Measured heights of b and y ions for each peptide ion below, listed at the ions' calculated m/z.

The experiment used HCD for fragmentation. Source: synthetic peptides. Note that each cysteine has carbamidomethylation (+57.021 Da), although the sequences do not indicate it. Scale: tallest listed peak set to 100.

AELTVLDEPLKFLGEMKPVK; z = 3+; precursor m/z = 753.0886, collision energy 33
147.113 | 38 (y1)
201.087 | 100 (b2)
314.171 | 15 (b3)
343.234 | 65 (y3)
415.219 | 21 (b4)
693.913 | 32 (y12^2+)
758.434 | 19 (y13^2+)
815.947 | 25 (y14^2+)
872.489 | 46 (y15^2+)
922.023 | 31 (y16^2+)
972.547 | 26 (y17^2+)
1029.089 | 21 (y18^2+)
1048.586 | 21 (y9)

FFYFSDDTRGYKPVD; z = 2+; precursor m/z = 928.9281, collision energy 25
295.144 | 30 (b2)
330.166 | 100 (y3)
458.207 | 24 (b3)
764.349 | 11 (b12^2+)
781.860 | 36 (y13^2+)
812.875 | 13 (b13^2+)
862.409 | 19 (b14^2+)
935.495 | 12 (y8)
1165.548 | 9 (y10)
1252.580 | 21 (y11)
1399.649 | 31 (y12)
1527.690 | 44 (b12)

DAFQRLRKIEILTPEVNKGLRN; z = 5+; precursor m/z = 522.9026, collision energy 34
133.061 | 19 (y1)
187.071 | 5 (b2)
289.162 | 3 (y2)
294.185 | 2 (y5^2+)
342.861 | 24 (y9^3+)
351.206 | 4 (y6^2+)
376.544 | 1 (y10^3+)
400.741 | 8 (y7^2+)
402.246 | 3 (y3)
419.907 | 1 (b10^3+)
444.246 | 3 (b7^2+)
451.933 | 1 (y12^3+)
457.602 | 4 (b11^3+)
459.267 | 23 (y4)
465.262 | 10 (y8^2+)
508.293 | 3 (b8^2+)
513.788 | 100 (y9^2+)
528.979 | 4 (b13^3+)
561.330 | 2 (b14^3+)
564.312 | 23 (y10^2+)
587.362 | 8 (y5)
604.344 | 2 (b15^3+)
620.854 | 6 (y11^2+)
629.357 | 34 (b10^2+)
677.396 | 3 (y12^2+)
685.899 | 25 (b11^2+)
701.405 | 12 (y6)
742.441 | 16 (b12^2+)
792.965 | 5 (b13^2+)
800.474 | 10 (y7)
906.012 | 3 (b15^2+)
929.516 | 3 (y8)
1026.569 | 1 (y9)

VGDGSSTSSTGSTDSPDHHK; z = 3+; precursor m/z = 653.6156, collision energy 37
147.113 | 22 (y1)
157.097 | 72 (b2)
272.124 | 34 (b3)
284.172 | 54 (y2)
329.146 | 25 (b4)
421.231 | 85 (y3)
540.739 | 13 (y10^2+)
591.263 | 14 (y11^2+)
633.310 | 78 (y5)
634.779 | 17 (y12^2+)
678.295 | 17 (y13^2+)
720.342 | 100 (y6)
835.369 | 40 (y7)
930.386 | 21 (y19^2+)
936.417 | 46 (y8)
1023.449 | 47 (y9)
1080.470 | 82 (y10)
1181.518 | 48 (y11)
1268.550 | 44 (y12)
1355.582 | 37 (y13)

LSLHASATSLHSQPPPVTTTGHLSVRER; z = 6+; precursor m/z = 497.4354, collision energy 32
175.119 | 13 (y1)
201.123 | 8 (b2)
261.655 | 2 (b5^2+)
280.169 | 3 (y4^2+)
304.162 | 1 (y2)
318.514 | 2 (y8^3+)
323.685 | 1 (y5^2+)
352.197 | 3 (y9^3+)
380.227 | 3 (y6^2+)
385.879 | 5 (y10^3+)
419.562 | 4 (y11^3+)
445.233 | 25 (b13^3+)
448.757 | 5 (y7^2+)
451.266 | 3 (b4)
477.267 | 27 (y8^2+)
477.584 | 1 (b14^3+)
484.935 | 4 (y13^3+)
517.286 | 9 (y14^3+)
527.791 | 39 (y9^2+)
542.286 | 3 (b16^3+)
549.637 | 4 (y15^3+)
559.801 | 3 (b11^2+)
575.309 | 2 (b17^3+)
578.315 | 51 (y10^2+)
603.317 | 8 (b12^2+)
621.334 | 3 (y17^3+)
628.839 | 100 (y11^2+)
667.347 | 55 (b13^2+)
678.373 | 18 (y12^2+)
715.873 | 5 (b14^2+)
726.900 | 27 (y13^2+)
759.447 | 2 (y6)
775.426 | 5 (y14^2+)
823.952 | 3 (y15^2+)

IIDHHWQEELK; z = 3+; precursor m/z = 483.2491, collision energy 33
147.113 | 67 (y1)
227.175 | 15 (b2)
260.197 | 76 (y2)
342.202 | 1 (b3)
389.239 | 13 (y3)
465.733 | 10 (b7^2+)
479.261 | 5 (b4)
485.243 | 57 (y7^2+)
518.282 | 21 (y4)
530.254 | 15 (b8^2+)
553.773 | 100 (y8^2+)
594.775 | 12 (b9^2+)
611.286 | 69 (y9^2+)
616.320 | 12 (b5)
646.341 | 27 (y5)
667.828 | 81 (y10^2+)
802.399 | 6 (b6)
832.420 | 89 (y6)
969.479 | 87 (y7)
1059.501 | 5 (b8)
1106.538 | 2 (y8)
1188.543 | 8 (b9)

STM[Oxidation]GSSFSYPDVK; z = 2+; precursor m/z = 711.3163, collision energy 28
147.113 | 14 (y1)
189.087 | 13 (b2)
246.181 | 38 (y2)
336.122 | 7 (b3)
361.208 | 7 (y3)
393.144 | 9 (b4)
458.261 | 100 (y4)
480.176 | 4 (b5)
617.276 | 25 (y11^2+)
621.324 | 21 (y5)
667.800 | 11 (y12^2+)
708.356 | 37 (y6)
855.425 | 30 (y7)
942.457 | 48 (y8)
964.372 | 2 (b9)
1029.489 | 25 (y9)
1086.510 | 91 (y10)
1233.546 | 15 (y11)